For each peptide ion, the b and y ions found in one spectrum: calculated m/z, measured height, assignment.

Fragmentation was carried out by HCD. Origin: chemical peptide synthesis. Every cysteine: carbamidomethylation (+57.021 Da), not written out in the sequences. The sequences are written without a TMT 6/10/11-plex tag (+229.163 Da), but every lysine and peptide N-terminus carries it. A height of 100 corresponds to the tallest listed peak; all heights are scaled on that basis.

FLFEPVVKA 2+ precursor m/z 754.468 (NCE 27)
* 377.239:47 = b(1)
* 447.313:23 = y(2)
* 490.323:51 = b(2)
* 546.381:13 = y(3)
* 637.391:29 = b(3)
* 645.450:2 = y(4)
* 709.944:75 = b(8)^2+
* 742.502:100 = y(5)
* 766.434:88 = b(4)
* 863.486:2 = b(5)
* 871.545:20 = y(6)
* 962.555:6 = b(6)
* 1018.613:26 = y(7)
* 1061.623:9 = b(7)
* 1131.698:20 = y(8)

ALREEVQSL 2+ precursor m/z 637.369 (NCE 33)
* 132.102:10 = y(1)
* 219.134:28 = y(2)
* 301.207:7 = b(1)
* 347.193:7 = y(3)
* 350.221:10 = b(4)^2+
* 414.291:4 = b(2)
* 414.742:45 = b(5)^2+
* 464.277:18 = b(6)^2+
* 528.306:100 = b(7)^2+
* 570.393:3 = b(3)
* 571.822:67 = b(8)^2+
* 699.435:2 = b(4)
* 828.478:8 = b(5)
* 860.447:3 = y(7)
* 927.546:11 = b(6)
* 973.531:7 = y(8)
* 1055.605:12 = b(7)
* 1142.637:2 = b(8)

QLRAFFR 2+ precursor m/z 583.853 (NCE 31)
* 175.119:100 = y(1)
* 322.187:6 = y(2)
* 358.229:16 = b(1)
* 405.243:3 = y(6)^2+
* 423.263:5 = b(5)^2+
* 471.313:6 = b(2)
* 540.293:18 = y(4)
* 627.414:10 = b(3)
* 809.478:5 = y(6)
* 845.519:8 = b(5)
* 992.588:60 = b(6)

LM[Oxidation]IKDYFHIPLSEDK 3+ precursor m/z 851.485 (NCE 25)
* 343.254:1 = b(1)
* 376.276:10 = y(1)
* 459.261:4 = y(6)^2+
* 491.303:2 = y(2)
* 515.803:1 = y(7)^2+
* 538.333:6 = b(5)^2+
* 584.332:2 = y(8)^2+
* 619.865:2 = b(6)^2+
* 620.345:2 = y(3)
* 693.399:5 = b(7)^2+
* 707.377:3 = y(4)
* 739.398:3 = y(10)^2+
* 761.928:38 = b(8)^2+
* 818.470:100 = b(9)^2+
* 820.461:3 = y(5)
* 917.514:80 = y(6)
* 923.539:3 = b(11)^2+
* 1030.598:7 = y(7)
* 1031.576:3 = b(13)^2+
* 1032.083:1 = y(13)^2+
* 1075.659:3 = b(5)
* 1089.089:10 = b(14)^2+
* 1105.600:2 = y(14)^2+
* 1167.657:3 = y(8)
* 1385.790:1 = b(7)
* 1477.789:2 = y(10)
* 1635.933:2 = b(9)

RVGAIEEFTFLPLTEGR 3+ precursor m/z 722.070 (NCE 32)
* 175.119:6 = y(1)
* 232.140:13 = y(2)
* 307.203:2 = b(4)^2+
* 336.687:15 = y(6)^2+
* 361.183:2 = y(3)
* 363.745:2 = b(5)^2+
* 386.271:1 = b(1)
* 393.229:2 = y(7)^2+
* 428.266:15 = b(6)^2+
* 462.231:12 = y(4)
* 492.787:38 = b(7)^2+
* 566.322:23 = b(8)^2+
* 575.315:9 = y(5)
* 616.845:41 = b(9)^2+
* 655.343:7 = y(11)^2+
* 672.367:100 = y(6)
* 690.380:29 = b(10)^2+
* 726.482:2 = b(5)
* 746.922:15 = b(11)^2+
* 785.452:20 = y(7)
* 795.448:1 = b(12)^2+
* 855.525:5 = b(6)
* 932.520:20 = y(8)
* 984.568:13 = b(7)
* 995.546:1 = b(16)^2+
* 1033.568:17 = y(9)
* 1131.636:4 = b(8)
* 1180.636:7 = y(10)
* 1232.684:6 = b(9)
* 1309.679:4 = y(11)
* 1379.752:6 = b(10)
* 1438.721:1 = y(12)
* 1492.836:4 = b(11)

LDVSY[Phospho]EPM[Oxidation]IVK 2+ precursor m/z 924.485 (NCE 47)
* 343.254:22 = b(1)
* 376.276:43 = y(1)
* 458.281:100 = b(2)
* 475.344:21 = y(2)
* 557.350:23 = b(3)
* 588.428:8 = y(3)
* 644.382:24 = b(4)
* 887.411:6 = b(5)
* 1016.454:9 = b(6)
* 1113.507:1 = b(7)

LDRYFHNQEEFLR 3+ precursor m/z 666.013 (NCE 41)
* 175.119:100 = y(1)
* 288.203:10 = y(2)
* 307.695:20 = b(3)^2+
* 343.254:10 = b(1)
* 389.226:3 = b(4)^2+
* 435.271:22 = y(3)
* 458.281:30 = b(2)
* 462.761:3 = b(5)^2+
* 531.290:17 = b(6)^2+
* 536.762:9 = y(8)^2+
* 564.314:23 = y(4)
* 588.312:22 = b(7)^2+
* 610.296:2 = y(9)^2+
* 614.382:3 = b(3)
* 652.341:20 = b(8)^2+
* 693.357:12 = y(5)
* 716.862:25 = b(9)^2+
* 769.879:10 = y(11)^2+
* 777.446:3 = b(4)
* 781.383:27 = b(10)^2+
* 821.415:12 = y(6)
* 827.392:2 = y(12)^2+
* 854.918:5 = b(11)^2+
* 911.460:6 = b(12)^2+
* 924.514:3 = b(5)
* 935.458:26 = y(7)
* 1072.517:8 = y(8)
* 1175.616:6 = b(7)
* 1219.585:6 = y(9)
* 1382.649:2 = y(10)

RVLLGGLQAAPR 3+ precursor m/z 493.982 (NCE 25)
* 175.119:24 = y(1)
* 193.639:8 = b(1)^2+
* 243.174:4 = b(2)^2+
* 271.656:12 = y(5)^2+
* 272.172:16 = y(2)
* 299.716:14 = b(3)^2+
* 328.198:6 = y(6)^2+
* 343.209:22 = y(3)
* 356.258:16 = b(4)^2+
* 384.768:12 = b(5)^2+
* 385.219:2 = y(8)^2+
* 413.279:16 = b(6)^2+
* 414.246:62 = y(4)
* 441.761:3 = y(9)^2+
* 469.821:42 = b(7)^2+
* 533.850:73 = b(8)^2+
* 542.305:55 = y(5)
* 569.369:62 = b(9)^2+
* 604.887:100 = b(10)^2+
* 653.414:8 = b(11)^2+
* 655.389:6 = y(6)
* 711.508:4 = b(4)
* 712.410:9 = y(7)
* 769.432:32 = y(8)
* 882.516:9 = y(9)
* 1094.668:3 = y(11)

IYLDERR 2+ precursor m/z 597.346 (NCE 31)
* 175.119:100 = y(1)
* 331.220:17 = y(2)
* 343.254:14 = b(1)
* 460.263:34 = y(3)
* 506.318:8 = b(2)
* 510.290:18 = b(6)^2+
* 734.429:71 = b(4)
* 851.437:10 = y(6)
* 863.471:18 = b(5)
* 1019.572:56 = b(6)

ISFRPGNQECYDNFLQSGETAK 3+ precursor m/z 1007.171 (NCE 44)
* 343.254:75 = b(1)
* 367.232:2 = b(4)^2+
* 376.276:100 = y(1)
* 430.286:53 = b(2)
* 444.269:2 = b(6)^2+
* 447.313:53 = y(2)
* 501.290:4 = b(7)^2+
* 548.361:42 = y(3)
* 565.319:6 = b(8)^2+
* 577.355:25 = b(3)
* 629.841:17 = b(9)^2+
* 677.403:10 = y(4)
* 709.856:11 = b(10)^2+
* 733.456:16 = b(4)
* 734.425:22 = y(5)
* 791.388:5 = b(11)^2+
* 821.457:25 = y(6)
* 848.901:40 = b(12)^2+
* 887.530:5 = b(6)
* 905.923:17 = b(13)^2+
* 949.515:8 = y(7)
* 1001.573:12 = b(7)
* 1062.599:4 = y(8)
* 1129.632:3 = b(8)
* 1258.674:8 = b(9)
* 1696.795:9 = b(12)

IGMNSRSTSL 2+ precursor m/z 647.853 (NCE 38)
* 132.102:11 = y(1)
* 219.134:44 = y(2)
* 320.182:6 = y(3)
* 343.254:59 = b(1)
* 400.276:32 = b(2)
* 444.750:52 = b(6)^2+
* 488.266:11 = b(7)^2+
* 531.316:41 = b(3)
* 538.790:15 = b(8)^2+
* 563.315:5 = y(5)
* 582.306:41 = b(9)^2+
* 645.359:45 = b(4)
* 650.347:12 = y(6)
* 732.391:23 = b(5)
* 764.390:11 = y(7)
* 895.430:9 = y(8)
* 952.452:100 = y(9)

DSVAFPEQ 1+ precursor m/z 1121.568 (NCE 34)
* 147.076:3 = y(1)
* 276.119:1 = y(2)
* 345.197:16 = b(1)
* 373.172:12 = y(3)
* 432.229:33 = b(2)
* 520.240:4 = y(4)
* 531.298:52 = b(3)
* 602.335:100 = b(4)
* 749.403:33 = b(5)
* 846.456:1 = b(6)
* 975.498:2 = b(7)